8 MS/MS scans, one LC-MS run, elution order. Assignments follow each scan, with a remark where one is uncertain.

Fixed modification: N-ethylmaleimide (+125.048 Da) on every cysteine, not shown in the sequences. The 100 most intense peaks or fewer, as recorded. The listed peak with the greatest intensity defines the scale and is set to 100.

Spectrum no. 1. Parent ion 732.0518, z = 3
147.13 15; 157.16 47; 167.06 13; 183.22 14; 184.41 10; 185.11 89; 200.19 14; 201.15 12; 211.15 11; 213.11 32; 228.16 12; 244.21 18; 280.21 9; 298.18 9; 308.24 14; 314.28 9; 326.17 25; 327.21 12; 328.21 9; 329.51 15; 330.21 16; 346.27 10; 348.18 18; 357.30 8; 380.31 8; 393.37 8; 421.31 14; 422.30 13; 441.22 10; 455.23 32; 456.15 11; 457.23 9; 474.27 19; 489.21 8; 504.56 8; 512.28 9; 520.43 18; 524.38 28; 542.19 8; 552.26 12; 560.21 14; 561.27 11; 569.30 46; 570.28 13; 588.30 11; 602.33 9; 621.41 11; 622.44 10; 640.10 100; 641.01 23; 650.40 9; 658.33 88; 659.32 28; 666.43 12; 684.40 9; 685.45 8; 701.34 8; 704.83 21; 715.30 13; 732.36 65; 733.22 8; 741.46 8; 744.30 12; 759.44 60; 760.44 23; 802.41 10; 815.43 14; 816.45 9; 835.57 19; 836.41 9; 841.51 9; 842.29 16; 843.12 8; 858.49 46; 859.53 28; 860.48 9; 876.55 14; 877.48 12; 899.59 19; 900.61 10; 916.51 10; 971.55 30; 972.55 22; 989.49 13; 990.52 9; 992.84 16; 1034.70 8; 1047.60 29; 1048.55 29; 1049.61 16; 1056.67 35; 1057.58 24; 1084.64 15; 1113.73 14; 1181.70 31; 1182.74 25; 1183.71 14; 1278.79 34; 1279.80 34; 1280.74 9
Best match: (ac)-AAYPDLENPPLLVTPSQQAK, 70%
Fragment assignments:
- y1, 147.13
- y3, 346.27
- y4, 474.27
- y5, 561.27
- y6, 658.33
- y7, 759.44
- y8, 858.49
- y9, 971.55
- y10, 1084.64
- y11, 1181.70
- y12, 1278.79
- y12 2+, 640.10
- b2, 185.11
- b3, 348.18
- b5, 560.21
- b7, 802.41
- y2-H2O, 200.19
- y7-H2O, 741.46
- b2-H2O, 167.06
- b5-H2O, 542.19
- a2, 157.16
- y6 isotope, 659.32
- y7 isotope, 760.44
- y8 isotope, 859.53
- y9 isotope, 972.55
- y11 isotope, 1182.74
- y12 isotope, 1279.80

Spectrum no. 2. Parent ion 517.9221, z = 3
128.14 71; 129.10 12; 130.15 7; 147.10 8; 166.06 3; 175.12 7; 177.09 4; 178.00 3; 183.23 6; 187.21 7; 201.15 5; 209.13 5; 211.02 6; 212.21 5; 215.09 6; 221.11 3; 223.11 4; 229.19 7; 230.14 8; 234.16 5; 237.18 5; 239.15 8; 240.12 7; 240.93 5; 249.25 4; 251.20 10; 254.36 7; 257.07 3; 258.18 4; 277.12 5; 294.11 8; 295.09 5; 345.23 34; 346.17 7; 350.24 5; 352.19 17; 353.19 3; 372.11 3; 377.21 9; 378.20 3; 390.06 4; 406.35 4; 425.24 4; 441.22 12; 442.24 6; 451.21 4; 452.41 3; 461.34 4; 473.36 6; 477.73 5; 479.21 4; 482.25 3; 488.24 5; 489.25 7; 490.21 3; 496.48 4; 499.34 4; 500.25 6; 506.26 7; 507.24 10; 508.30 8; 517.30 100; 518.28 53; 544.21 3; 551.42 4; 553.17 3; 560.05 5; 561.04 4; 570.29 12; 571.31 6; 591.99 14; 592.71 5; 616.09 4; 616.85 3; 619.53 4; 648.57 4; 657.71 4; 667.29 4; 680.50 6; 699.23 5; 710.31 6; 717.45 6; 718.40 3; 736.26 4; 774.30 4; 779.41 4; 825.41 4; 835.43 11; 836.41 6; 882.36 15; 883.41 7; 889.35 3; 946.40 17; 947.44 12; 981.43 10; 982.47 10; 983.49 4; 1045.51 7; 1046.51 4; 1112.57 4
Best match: (ac)-LTLHVGDGFEFM(ox)K, 80%
Fragment assignments:
- y1, 147.10
- y2, 294.11
- y3, 441.22
- y3 2+, 221.11
- y4, 570.29
- y5, 717.45
- y6, 774.30
- y7, 889.35
- y8, 946.40
- y9, 1045.51
- y10 2+, 591.99
- b2, 257.07
- b4, 507.24
- b4 2+, 254.36
- b8, 835.43
- y2-NH3, 277.12
- b2-H2O, 239.15
- b3-H2O, 352.19
- b4-H2O, 489.25
- a1, 128.14
- a2, 229.19
- b3-H2O isotope, 353.19
- y4 isotope, 571.31
- y5 isotope, 718.40
- b8 isotope, 836.41
- y8 isotope, 947.44
- y9 isotope, 1046.51

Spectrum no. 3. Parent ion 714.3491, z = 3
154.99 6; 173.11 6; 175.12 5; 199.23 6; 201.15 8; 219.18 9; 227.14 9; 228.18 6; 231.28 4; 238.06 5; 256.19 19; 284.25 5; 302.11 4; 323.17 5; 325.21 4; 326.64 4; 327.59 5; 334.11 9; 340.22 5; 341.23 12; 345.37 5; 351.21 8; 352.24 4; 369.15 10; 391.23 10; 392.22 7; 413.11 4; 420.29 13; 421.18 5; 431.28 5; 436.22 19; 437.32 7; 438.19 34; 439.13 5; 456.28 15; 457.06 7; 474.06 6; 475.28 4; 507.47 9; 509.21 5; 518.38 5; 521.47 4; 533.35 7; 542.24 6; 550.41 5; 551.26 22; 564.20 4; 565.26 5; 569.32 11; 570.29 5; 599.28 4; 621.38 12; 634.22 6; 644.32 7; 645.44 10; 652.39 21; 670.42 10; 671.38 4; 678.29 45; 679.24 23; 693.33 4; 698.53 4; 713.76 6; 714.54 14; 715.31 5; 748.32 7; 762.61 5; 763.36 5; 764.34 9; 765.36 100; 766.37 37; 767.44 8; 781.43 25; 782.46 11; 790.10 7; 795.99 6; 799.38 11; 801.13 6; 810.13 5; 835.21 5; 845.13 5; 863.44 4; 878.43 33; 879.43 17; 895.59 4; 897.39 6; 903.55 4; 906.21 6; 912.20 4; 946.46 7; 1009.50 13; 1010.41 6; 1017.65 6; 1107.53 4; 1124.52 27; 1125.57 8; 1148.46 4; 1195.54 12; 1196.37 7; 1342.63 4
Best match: (+26)-AGTLSITEFADMLSGNAGGFR, 65%
Fragment assignments:
- y1, 175.12
- y4, 436.22
- y6, 621.38
- y7, 678.29
- y8, 765.36
- y9, 878.43
- y10, 1009.50
- y11, 1124.52
- y12, 1195.54
- y13, 1342.63
- b2, 154.99
- b3, 256.19
- b4, 369.15
- b5, 456.28
- b6, 569.32
- b7, 670.42
- b8, 799.38
- b9, 946.46
- b10, 1017.65
- b10 2+, 509.21
- y8-NH3, 748.32
- y11-NH3, 1107.53
- b3-H2O, 238.06
- b4-H2O, 351.21
- b5-H2O, 438.19
- b6-H2O, 551.26
- b7-H2O, 652.39
- b8-H2O, 781.43
- a4, 341.23
- y4 isotope, 437.32
- b5-H2O isotope, 439.13
- b6 isotope, 570.29
- b7 isotope, 671.38
- y7 isotope, 679.24
- y8 isotope, 766.37
- b8-H2O isotope, 782.46
- y9 isotope, 879.43
- y10 isotope, 1010.41
- y11 isotope, 1125.57
- y12 isotope, 1196.37

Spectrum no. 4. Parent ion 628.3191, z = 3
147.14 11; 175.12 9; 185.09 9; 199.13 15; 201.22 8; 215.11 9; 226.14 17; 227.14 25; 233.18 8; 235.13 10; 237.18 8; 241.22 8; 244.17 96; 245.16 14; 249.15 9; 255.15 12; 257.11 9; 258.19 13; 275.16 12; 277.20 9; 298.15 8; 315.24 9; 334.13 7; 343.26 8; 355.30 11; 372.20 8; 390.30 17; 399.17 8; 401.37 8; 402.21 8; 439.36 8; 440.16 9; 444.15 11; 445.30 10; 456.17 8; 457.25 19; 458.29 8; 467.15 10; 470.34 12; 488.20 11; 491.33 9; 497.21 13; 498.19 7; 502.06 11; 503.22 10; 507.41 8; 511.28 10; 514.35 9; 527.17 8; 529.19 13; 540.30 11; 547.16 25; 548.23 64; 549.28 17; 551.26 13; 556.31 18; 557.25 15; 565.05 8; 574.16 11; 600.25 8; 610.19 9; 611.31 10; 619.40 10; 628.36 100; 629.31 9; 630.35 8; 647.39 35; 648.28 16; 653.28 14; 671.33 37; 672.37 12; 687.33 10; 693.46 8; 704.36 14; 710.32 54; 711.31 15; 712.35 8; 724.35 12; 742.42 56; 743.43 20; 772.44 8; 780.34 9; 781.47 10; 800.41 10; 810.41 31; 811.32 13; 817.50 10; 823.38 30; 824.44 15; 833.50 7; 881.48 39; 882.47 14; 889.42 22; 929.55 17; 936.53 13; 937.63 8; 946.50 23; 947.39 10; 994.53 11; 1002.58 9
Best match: (ac)-VLSDVDAFIAYVGTDQK, 85%
Chemical formula: C85H131N19O29
Fragment assignments:
- y1, 147.14
- y2, 275.16
- y3, 390.30
- y4, 491.33
- y5, 548.23
- y6, 647.39
- y7, 810.41
- y8, 881.48
- y9, 994.53
- b2, 255.15
- b4, 457.25
- b5, 556.31
- b6, 671.33
- b7, 742.42
- b8, 889.42
- b9, 1002.58
- y2-NH3, 258.19
- b2-H2O, 237.18
- b4-H2O, 439.36
- b6-H2O, 653.28
- b7-H2O, 724.35
- a2, 227.14
- b4 isotope, 458.29
- y5 isotope, 549.28
- y6 isotope, 648.28
- b6 isotope, 672.37
- b7 isotope, 743.43
- y7 isotope, 811.32
- y8 isotope, 882.47

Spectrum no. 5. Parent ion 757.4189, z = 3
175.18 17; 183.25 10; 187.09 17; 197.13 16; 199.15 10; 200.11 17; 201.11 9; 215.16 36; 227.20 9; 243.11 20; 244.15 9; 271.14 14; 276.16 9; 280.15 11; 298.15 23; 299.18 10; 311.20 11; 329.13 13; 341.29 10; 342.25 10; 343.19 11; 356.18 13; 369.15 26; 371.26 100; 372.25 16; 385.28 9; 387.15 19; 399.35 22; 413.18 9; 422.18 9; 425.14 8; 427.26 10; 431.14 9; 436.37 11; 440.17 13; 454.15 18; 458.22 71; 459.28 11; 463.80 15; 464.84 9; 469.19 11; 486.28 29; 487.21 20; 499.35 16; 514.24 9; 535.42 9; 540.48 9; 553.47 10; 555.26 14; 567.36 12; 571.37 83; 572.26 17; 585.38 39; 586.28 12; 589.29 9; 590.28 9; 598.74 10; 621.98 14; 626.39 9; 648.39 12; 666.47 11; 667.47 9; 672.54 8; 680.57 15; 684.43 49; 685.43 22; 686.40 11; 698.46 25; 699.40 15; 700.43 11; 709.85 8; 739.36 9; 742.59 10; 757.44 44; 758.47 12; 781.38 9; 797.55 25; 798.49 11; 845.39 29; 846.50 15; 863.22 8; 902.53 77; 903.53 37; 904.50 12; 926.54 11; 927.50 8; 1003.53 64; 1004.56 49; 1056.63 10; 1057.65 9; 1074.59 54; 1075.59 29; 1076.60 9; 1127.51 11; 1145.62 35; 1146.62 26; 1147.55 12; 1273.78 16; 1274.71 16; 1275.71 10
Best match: (ac)-ATTAALLLEAQAATGFLVDPVR, 75%
Fragment assignments:
- y1, 175.18
- y3, 371.26
- y4, 486.28
- y5, 585.38
- y6, 698.46
- y7, 845.39
- y8, 902.53
- y9, 1003.53
- y10, 1074.59
- y11, 1145.62
- y12, 1273.78
- b2, 215.16
- b4, 387.15
- b5, 458.22
- b6, 571.37
- b7, 684.43
- b8, 797.55
- b9, 926.54
- y5-H2O, 567.36
- y10-H2O, 1056.63
- b2-H2O, 197.13
- b3-H2O, 298.15
- b4-H2O, 369.15
- a2, 187.09
- y3 isotope, 372.25
- b5 isotope, 459.28
- b6 isotope, 572.26
- y5 isotope, 586.28
- b7 isotope, 685.43
- b8 isotope, 798.49
- y7 isotope, 846.50
- y8 isotope, 903.53
- y9 isotope, 1004.56
- y10 isotope, 1075.59
- y11 isotope, 1146.62
- y12 isotope, 1274.71

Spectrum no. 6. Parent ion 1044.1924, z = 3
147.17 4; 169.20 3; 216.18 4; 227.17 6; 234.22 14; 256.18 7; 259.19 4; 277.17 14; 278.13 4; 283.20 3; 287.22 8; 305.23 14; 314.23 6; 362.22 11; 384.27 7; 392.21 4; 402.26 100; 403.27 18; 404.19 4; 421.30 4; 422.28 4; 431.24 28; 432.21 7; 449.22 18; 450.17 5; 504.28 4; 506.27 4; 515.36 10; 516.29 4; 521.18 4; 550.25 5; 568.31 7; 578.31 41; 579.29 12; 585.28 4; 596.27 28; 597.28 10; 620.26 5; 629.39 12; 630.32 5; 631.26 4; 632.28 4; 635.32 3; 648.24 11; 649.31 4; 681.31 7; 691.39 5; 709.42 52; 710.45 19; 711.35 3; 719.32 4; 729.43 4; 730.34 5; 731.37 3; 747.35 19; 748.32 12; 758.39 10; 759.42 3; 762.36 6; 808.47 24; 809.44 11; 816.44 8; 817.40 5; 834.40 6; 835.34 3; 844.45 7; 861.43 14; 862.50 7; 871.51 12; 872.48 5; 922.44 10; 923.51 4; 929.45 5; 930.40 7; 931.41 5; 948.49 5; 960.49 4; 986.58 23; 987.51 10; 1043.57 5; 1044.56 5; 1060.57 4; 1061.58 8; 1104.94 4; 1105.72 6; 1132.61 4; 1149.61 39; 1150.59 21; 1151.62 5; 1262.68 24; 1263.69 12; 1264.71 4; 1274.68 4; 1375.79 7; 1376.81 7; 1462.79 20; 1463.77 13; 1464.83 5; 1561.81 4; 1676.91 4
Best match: (ac)-VYGSFLVNPESGYNVSLLYDLENLPASK, 90%
Chemical formula: C144H216N32O46
Fragment assignments:
- y1, 147.17
- y2, 234.22
- y4, 402.26
- y5, 515.36
- y6, 629.39
- y7, 758.39
- y8, 871.51
- y9, 986.58
- y10, 1149.61
- y11, 1262.68
- y12, 1375.79
- y13, 1462.79
- y14, 1561.81
- y17 2+, 948.49
- b3, 362.22
- b4, 449.22
- b5, 596.27
- b6, 709.42
- b7, 808.47
- b8, 922.44
- y2-H2O, 216.18
- y4-H2O, 384.27
- y10-NH3, 1132.61
- b4-H2O, 431.24
- b5-H2O, 578.31
- b6-H2O, 691.39
- b12-H2O, 1274.68
- a2, 277.17
- a5, 568.31
- y3-H2O or b2-H2O, 287.22
- y3 or b2, 305.23
- y4 isotope, 403.27
- b4-H2O isotope, 432.21
- b4 isotope, 450.17
- y5 isotope, 516.29
- b5-H2O isotope, 579.29
- b5 isotope, 597.28
- y6 isotope, 630.32
- b6 isotope, 710.45
- y7 isotope, 759.42
- b7 isotope, 809.44
- y8 isotope, 872.48
- b8 isotope, 923.51
- y9 isotope, 987.51
- y10 isotope, 1150.59
- y11 isotope, 1263.69
- y12 isotope, 1376.81
- y13 isotope, 1463.77

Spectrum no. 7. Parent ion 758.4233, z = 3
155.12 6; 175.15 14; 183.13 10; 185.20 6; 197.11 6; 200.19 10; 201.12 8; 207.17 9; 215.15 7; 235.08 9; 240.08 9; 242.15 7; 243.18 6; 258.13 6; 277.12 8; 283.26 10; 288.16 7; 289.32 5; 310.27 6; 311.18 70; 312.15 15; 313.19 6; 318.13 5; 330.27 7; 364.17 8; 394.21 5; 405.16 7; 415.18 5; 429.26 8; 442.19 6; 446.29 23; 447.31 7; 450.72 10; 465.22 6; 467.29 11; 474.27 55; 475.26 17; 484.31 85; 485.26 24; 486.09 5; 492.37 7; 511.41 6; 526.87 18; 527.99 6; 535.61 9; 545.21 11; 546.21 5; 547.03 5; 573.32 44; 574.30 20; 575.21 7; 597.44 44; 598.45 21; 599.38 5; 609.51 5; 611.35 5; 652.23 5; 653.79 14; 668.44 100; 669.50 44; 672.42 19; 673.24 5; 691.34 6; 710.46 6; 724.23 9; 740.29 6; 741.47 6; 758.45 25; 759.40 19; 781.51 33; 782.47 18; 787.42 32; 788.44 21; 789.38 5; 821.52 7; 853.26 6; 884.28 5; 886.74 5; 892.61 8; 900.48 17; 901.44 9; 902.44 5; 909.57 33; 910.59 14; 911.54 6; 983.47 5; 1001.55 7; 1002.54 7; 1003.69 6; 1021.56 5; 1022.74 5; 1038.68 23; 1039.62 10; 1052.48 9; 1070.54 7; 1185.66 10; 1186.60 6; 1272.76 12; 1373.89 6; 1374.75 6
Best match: (+26)-VGQYVVDLTSFEQLALPVLR, 90%
Fragment assignments:
- y1, 175.15
- y2, 288.16
- y4, 484.31
- y5, 597.44
- y6, 668.44
- y7, 781.51
- y8, 909.57
- y9, 1038.68
- y10, 1185.66
- y11, 1272.76
- y12, 1373.89
- b2, 183.13
- b3, 311.18
- b4, 474.27
- b5, 573.32
- b6, 672.42
- b7, 787.42
- b8, 900.48
- b8 2+, 450.72
- b9, 1001.55
- y4-NH3, 467.29
- y8-NH3, 892.61
- b10-H2O, 1070.54
- a2, 155.12
- a3, 283.26
- a4, 446.29
- b4 isotope, 475.26
- y4 isotope, 485.26
- b5 isotope, 574.30
- y5 isotope, 598.45
- y6 isotope, 669.50
- b6 isotope, 673.24
- y7 isotope, 782.47
- b7 isotope, 788.44
- b8 isotope, 901.44
- y8 isotope, 910.59
- y9 isotope, 1039.62
- y10 isotope, 1186.60
- y12 isotope, 1374.75

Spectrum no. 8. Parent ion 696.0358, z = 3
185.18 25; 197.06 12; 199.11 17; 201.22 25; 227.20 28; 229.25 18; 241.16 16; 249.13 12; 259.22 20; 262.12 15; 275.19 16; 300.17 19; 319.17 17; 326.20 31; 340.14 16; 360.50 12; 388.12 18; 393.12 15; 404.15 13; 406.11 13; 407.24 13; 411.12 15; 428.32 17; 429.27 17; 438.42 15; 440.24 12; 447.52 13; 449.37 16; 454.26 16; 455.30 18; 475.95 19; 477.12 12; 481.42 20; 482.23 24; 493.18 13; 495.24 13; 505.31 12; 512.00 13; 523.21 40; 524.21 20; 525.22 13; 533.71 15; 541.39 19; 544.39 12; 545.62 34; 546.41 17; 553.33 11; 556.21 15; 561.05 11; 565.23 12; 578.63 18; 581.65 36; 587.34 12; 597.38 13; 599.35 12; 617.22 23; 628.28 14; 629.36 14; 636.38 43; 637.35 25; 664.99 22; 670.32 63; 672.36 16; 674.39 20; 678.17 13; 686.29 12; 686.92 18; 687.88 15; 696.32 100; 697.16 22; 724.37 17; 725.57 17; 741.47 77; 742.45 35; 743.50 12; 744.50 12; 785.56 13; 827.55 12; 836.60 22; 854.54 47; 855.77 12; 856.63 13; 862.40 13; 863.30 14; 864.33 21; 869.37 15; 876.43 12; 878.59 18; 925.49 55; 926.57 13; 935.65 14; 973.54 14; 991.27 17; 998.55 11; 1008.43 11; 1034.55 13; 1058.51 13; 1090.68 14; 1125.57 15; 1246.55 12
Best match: (ac)-FSM(ox)VLPEVEAALAEIPGVR, 80%
Fragment assignments:
- y4, 428.32
- y5, 541.39
- y6, 670.32
- y7, 741.47
- y8, 854.54
- y9, 925.49
- y11, 1125.57
- b4, 523.21
- b5, 636.38
- b7, 862.40
- b9 2+, 545.62
- b10 2+, 581.65
- b16 2+, 878.59
- y7-NH3, 724.37
- b3-H2O, 406.11
- a2, 249.13
- a4, 495.24
- y7 isotope, 742.45
- y9 isotope, 926.57

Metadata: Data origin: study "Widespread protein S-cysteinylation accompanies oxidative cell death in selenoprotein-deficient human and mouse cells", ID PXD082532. Species listed for the study: Homo sapiens and Mus musculus. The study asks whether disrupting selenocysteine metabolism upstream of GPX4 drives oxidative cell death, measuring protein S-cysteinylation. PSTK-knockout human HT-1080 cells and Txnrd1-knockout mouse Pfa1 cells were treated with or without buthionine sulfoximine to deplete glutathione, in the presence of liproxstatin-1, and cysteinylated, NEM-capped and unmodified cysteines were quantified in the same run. Recorded for this sample: extract: in-gel tryptic digest. Digest: trypsin. Data were collected with HCD fragmentation on Orbitrap Fusion Lumos. Fragment masses are of low resolution, good to about 0.5 m/z.